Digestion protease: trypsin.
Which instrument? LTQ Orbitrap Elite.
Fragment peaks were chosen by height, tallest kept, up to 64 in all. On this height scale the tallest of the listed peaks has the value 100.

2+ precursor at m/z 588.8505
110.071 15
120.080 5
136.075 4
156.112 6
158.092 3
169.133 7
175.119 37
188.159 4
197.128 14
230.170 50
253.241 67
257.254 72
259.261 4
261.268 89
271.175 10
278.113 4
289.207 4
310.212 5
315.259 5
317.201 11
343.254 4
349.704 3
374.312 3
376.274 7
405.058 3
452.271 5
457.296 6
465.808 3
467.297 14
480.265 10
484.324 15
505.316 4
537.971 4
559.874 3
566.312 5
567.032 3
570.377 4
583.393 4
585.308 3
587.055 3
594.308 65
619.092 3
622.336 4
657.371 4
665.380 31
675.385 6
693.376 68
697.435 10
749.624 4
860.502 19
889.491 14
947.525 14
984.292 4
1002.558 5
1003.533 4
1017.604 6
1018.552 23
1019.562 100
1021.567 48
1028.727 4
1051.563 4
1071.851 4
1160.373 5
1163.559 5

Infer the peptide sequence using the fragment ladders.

At charge 2+, a precursor m/z of 588.8505 gives a neutral mass of 1175.686 Da.

In the y series, reading runs from the C-terminus and begins at water plus a proton (19.018):
y1 175.119: +156.101 = R
y(n) 484.324: +309.205 = residues left unassigned
y(n) 583.393: +99.069 = V
y(n) 697.435: +114.042 = N
y(n) 860.502: +163.067 = Y
From the final y ion to the full peptide (MH+): 316.19 = S with the terminal +229.16

For the b series, read from the N-terminus and start from a proton (1.007):
b1 317.201: +316.194 = S with the terminal +229.16
b2 480.265: +163.064 = Y
b3 594.308: +114.043 = N
b4 693.376: +99.068 = V
b6 889.491: +196.115 = possibly P + V (order not shown)
What is left from the last b ion to MH+ less water: 269.19 = possibly L/I + R (order not shown)

Across the two ladders, b 889.491 to the complement of y 175.119: 113.09 = L/I

Combined: (+229.16)-SYNV[gap 196.115]LR. These steps give only the mass of each gap. L = Leu or Ile.

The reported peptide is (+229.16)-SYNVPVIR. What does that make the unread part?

- PV: calculated 196.121, observed 196.115
The whole peptide comes to 1175.687 Da, against 1175.686 measured.

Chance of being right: 99%
Annotated peaks: 136.075 is immonium Y, 158.092 is y1-NH3+, 175.119 is y1+, 230.170 is whole tag, 271.175 is y2-NH3+, 289.207 is a1+, 310.212 is int PVI, 317.201 is b1+, 452.271 is a2+, 467.297 is y4-NH3+, 480.265 is b2+, 484.324 is y4+, 566.312 is a3+, 583.393 is y5+, 594.308 is b3+, 665.380 is a4+, 693.376 is b4+, 697.435 is y6+, 860.502 is y7+, 889.491 is b6+